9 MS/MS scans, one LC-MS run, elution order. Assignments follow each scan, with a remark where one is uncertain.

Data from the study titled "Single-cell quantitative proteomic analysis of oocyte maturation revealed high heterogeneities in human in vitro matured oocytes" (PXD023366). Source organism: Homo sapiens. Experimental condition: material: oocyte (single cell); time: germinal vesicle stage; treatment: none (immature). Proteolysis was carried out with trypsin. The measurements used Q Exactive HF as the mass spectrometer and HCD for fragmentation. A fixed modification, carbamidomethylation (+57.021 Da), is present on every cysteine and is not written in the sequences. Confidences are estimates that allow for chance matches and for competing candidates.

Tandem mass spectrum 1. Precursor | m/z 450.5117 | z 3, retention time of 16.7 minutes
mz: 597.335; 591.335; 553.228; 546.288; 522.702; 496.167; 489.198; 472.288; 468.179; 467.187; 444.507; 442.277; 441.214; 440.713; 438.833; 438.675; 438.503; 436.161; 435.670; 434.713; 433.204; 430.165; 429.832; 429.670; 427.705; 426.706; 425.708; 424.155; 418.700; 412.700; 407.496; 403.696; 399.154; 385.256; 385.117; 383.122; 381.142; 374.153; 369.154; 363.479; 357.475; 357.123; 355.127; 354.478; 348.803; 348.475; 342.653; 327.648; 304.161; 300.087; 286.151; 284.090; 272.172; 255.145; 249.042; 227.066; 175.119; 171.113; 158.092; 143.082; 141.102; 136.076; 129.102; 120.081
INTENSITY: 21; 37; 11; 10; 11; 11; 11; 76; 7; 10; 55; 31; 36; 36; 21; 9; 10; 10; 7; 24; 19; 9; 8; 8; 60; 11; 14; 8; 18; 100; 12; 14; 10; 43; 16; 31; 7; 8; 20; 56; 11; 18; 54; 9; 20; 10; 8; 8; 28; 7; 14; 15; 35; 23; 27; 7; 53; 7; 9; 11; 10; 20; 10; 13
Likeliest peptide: EDQTEYLEER and a calcium ion in place of two protons (+37.947 Da), position not fixed by the fragments
Chance of being right: 90%
Annotation: 175.119 -> y1 | 304.161 -> y2 | 433.204 -> y3 | 546.288 -> y4 | 438.675 -> y6(2+) | 489.198 -> y7(2+) | 553.228 -> y8(2+) | 369.154 -> y8(3+) | 407.496 -> y9(3+) | 158.092 -> y1-NH3 | 286.151 -> y2-H2O | 429.670 -> y6-H2O(2+) | 430.165 -> y6-NH3(2+) | 227.066 -> b2-H2O | 355.127 -> b3-H2O | 444.507 -> precursor-H2O(3+) | 136.076 -> Y immonium

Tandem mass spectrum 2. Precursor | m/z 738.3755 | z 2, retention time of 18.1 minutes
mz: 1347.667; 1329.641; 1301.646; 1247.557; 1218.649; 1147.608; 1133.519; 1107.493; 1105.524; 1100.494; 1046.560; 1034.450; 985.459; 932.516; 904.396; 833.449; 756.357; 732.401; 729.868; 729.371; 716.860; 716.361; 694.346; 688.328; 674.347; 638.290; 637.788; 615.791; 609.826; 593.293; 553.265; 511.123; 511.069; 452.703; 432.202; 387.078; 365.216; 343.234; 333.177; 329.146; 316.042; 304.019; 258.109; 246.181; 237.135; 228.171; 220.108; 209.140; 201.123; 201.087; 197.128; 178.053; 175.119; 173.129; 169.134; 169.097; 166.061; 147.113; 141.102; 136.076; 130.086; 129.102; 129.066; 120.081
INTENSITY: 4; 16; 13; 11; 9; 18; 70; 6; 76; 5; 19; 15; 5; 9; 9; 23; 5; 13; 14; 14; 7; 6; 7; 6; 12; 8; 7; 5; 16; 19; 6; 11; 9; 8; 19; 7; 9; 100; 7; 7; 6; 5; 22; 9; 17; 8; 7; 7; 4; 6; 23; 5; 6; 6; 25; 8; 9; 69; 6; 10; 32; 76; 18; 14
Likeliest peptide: no reliable match

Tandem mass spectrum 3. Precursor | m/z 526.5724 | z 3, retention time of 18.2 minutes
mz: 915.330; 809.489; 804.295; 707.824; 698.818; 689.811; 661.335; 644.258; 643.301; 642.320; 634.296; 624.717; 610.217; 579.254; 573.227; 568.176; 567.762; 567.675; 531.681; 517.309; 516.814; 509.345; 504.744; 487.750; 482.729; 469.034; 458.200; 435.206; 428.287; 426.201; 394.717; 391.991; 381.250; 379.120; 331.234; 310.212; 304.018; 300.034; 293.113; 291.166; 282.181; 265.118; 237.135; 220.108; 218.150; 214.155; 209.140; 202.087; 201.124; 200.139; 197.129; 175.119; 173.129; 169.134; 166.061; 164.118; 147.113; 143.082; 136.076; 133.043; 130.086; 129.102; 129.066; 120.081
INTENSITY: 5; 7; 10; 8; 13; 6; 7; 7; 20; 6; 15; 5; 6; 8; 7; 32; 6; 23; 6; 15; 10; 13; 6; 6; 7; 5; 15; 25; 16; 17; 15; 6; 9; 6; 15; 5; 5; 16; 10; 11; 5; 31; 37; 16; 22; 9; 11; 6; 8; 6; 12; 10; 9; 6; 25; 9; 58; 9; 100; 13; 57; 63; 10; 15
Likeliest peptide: YESLTDPSKLDSGK with a calcium ion in place of two protons (+37.947 Da); the site is not settled
Chance of being right: 30%
Annotation: 147.113 -> y1 | 291.166 -> y3 | 643.301 -> y12(2+) | 707.824 -> y13(2+) | 293.113 -> b2 | 129.102 -> y1-H2O | 130.086 -> y1-NH3 | 634.296 -> y12-H2O(2+) | 698.818 -> y13-H2O(2+) | 265.118 -> a2 | 136.076 -> Y immonium

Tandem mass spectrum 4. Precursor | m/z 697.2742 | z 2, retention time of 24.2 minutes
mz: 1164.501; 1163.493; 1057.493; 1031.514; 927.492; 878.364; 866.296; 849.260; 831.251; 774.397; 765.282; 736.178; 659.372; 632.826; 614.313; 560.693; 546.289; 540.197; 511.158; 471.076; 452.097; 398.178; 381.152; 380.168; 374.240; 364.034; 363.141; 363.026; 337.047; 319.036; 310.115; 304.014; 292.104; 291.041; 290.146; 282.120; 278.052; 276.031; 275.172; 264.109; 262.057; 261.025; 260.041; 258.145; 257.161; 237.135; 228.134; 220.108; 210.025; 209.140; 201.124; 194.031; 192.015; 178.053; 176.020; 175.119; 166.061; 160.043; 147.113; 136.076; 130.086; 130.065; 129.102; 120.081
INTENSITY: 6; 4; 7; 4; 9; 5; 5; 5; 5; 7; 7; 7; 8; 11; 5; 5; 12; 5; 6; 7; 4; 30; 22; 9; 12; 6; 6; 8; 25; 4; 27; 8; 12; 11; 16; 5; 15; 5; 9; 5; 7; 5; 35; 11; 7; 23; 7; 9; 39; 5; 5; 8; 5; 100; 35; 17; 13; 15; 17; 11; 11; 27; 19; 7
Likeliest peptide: DGHAWDIGDVQK + an iron(III) ion in place of three protons (+52.911 Da) (site open)
Chance of being right: 90%
Annotation: 147.113 -> y1 | 275.172 -> y2 | 374.240 -> y3 | 546.289 -> y5 | 659.372 -> y6 | 310.115 -> b3 | 381.152 -> b4 | 129.102 -> y1-H2O | 130.086 -> y1-NH3 | 257.161 -> y2-H2O | 258.145 -> y2-NH3 | 292.104 -> b3-H2O | 363.141 -> b4-H2O | 282.120 -> a3

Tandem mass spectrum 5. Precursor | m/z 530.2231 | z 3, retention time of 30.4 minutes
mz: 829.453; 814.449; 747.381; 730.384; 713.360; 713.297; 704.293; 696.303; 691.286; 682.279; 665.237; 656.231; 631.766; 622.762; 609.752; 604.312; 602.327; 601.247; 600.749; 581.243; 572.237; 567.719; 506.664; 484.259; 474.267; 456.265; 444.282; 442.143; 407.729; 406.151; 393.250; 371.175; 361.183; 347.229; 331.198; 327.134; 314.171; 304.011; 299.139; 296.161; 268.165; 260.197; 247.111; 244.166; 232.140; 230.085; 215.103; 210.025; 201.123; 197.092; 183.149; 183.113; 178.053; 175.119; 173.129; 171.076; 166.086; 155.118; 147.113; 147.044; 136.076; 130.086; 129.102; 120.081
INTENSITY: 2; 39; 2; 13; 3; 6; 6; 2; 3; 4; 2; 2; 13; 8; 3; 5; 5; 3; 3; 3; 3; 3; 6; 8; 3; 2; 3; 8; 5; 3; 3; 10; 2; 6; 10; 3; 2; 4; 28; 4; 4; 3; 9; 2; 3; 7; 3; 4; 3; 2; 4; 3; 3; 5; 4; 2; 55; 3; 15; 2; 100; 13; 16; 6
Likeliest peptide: YYTSASGDEMVSLK, carrying a calcium ion in place of two protons (+37.947 Da) at an undetermined site
Chance of being right: 40%
Annotation: 147.113 -> y1 | 260.197 -> y2 | 347.229 -> y3 | 581.243 -> y11(2+) | 631.766 -> y12(2+) | 713.297 -> y13(2+) | 327.134 -> b2 | 129.102 -> y1-H2O | 130.086 -> y1-NH3 | 572.237 -> y11-H2O(2+) | 622.762 -> y12-H2O(2+) | 704.293 -> y13-H2O(2+) | 299.139 -> a2 | 136.076 -> Y immonium

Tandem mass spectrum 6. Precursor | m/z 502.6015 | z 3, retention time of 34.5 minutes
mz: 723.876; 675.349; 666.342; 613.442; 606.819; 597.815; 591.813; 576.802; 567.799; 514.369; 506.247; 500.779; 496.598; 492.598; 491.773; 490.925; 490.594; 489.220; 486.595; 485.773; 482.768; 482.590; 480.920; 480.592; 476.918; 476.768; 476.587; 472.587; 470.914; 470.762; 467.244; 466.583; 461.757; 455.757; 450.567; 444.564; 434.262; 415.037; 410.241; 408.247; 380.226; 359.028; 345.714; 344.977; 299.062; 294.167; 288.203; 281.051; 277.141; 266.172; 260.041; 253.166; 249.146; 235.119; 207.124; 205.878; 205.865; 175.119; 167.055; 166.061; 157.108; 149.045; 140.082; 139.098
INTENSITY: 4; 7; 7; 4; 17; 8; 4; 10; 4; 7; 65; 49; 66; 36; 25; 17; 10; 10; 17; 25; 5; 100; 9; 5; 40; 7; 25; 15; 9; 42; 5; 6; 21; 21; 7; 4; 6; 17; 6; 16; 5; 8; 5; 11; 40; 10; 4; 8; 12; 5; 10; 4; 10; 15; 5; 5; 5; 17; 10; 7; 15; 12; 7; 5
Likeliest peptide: no confident match

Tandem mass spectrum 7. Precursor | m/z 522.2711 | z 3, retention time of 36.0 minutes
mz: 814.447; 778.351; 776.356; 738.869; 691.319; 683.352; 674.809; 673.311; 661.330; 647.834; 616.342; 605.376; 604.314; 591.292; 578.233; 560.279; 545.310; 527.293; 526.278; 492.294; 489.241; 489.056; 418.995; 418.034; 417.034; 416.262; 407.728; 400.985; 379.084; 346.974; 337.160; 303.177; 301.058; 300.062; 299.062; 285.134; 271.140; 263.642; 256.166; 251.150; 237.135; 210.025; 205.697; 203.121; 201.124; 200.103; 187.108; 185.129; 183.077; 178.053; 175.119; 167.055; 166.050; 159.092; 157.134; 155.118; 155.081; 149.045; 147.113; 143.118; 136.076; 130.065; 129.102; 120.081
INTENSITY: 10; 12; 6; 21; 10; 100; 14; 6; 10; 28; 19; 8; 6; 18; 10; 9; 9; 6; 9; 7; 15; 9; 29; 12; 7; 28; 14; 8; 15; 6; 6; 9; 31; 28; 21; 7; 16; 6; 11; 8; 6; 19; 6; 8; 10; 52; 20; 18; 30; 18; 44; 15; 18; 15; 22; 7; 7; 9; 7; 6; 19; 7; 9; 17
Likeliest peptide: AQALAIETEAELQR, carrying a sodium ion in place of a proton (+21.982 Da) at an undetermined site
Chance of being right: 90%
Annotation: 175.119 -> y1 | 303.177 -> y2 | 416.262 -> y3 | 545.310 -> y4 | 616.342 -> y5 | 591.292 -> y10(2+) | 647.834 -> y11(2+) | 683.352 -> y12(2+) | 200.103 -> b2 | 271.140 -> b3 | 527.293 -> y4-H2O | 738.869 -> y13-NH3(2+) | 183.077 -> b2-NH3 | 256.166 -> int ALA

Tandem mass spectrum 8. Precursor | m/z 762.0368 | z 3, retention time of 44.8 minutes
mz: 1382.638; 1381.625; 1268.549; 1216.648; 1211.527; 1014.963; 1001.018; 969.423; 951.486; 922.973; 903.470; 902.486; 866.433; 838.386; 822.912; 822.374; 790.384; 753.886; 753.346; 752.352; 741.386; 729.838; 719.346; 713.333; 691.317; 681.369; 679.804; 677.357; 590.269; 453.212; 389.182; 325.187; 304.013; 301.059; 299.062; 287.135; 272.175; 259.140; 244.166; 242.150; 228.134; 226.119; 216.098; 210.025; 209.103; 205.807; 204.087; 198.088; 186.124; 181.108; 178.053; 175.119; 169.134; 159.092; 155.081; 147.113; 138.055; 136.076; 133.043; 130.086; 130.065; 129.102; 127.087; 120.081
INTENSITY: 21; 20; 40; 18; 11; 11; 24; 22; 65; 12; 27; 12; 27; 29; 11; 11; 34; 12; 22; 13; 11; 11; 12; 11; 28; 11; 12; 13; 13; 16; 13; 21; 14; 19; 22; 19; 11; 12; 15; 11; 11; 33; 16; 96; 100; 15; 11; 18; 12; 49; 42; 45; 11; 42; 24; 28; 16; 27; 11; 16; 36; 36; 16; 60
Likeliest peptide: HAPQVADAILGNQMFTHYDR
Chance of being right: 99%
Annotation: 175.119 -> y1 | 453.212 -> y3 | 590.269 -> y4 | 691.317 -> y5 | 838.386 -> y6 | 969.423 -> y7 | 1211.527 -> y9 | 1268.549 -> y10 | 1381.625 -> y11 | 209.103 -> b2 | 719.346 -> b7 | 790.384 -> b8 | 903.470 -> b9 | 181.108 -> a2 | 325.187 -> int PQV | 120.081 -> F immonium | 136.076 -> Y immonium | 1382.638 -> y11 M+1

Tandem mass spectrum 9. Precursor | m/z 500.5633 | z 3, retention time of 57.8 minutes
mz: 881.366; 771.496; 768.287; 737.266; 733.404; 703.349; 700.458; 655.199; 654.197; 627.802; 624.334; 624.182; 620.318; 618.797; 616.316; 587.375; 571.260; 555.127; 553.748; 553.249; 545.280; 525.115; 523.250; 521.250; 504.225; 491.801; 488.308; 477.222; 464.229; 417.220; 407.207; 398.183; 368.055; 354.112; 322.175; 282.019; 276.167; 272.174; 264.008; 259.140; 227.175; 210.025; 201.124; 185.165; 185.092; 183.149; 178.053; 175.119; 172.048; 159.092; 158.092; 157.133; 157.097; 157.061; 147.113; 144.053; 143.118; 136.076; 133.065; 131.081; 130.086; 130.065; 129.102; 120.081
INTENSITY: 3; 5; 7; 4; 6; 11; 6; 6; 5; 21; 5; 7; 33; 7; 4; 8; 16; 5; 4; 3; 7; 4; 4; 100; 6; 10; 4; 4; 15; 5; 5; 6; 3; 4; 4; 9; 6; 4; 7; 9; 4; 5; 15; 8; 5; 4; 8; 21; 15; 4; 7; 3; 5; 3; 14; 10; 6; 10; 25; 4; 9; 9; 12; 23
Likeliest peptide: SDIGEVILVGGMTR, carrying an iron(III) ion in place of three protons (+52.911 Da) at an undetermined site
Chance of being right: 90%
Annotation: 175.119 -> y1 | 276.167 -> y2 | 407.207 -> y3 | 464.229 -> y4 | 521.250 -> y5 | 620.318 -> y6 | 733.404 -> y7 | 555.127 -> b5 | 654.197 -> b6 | 158.092 -> y1-NH3 | 259.140 -> y2-NH3 | 504.225 -> y5-NH3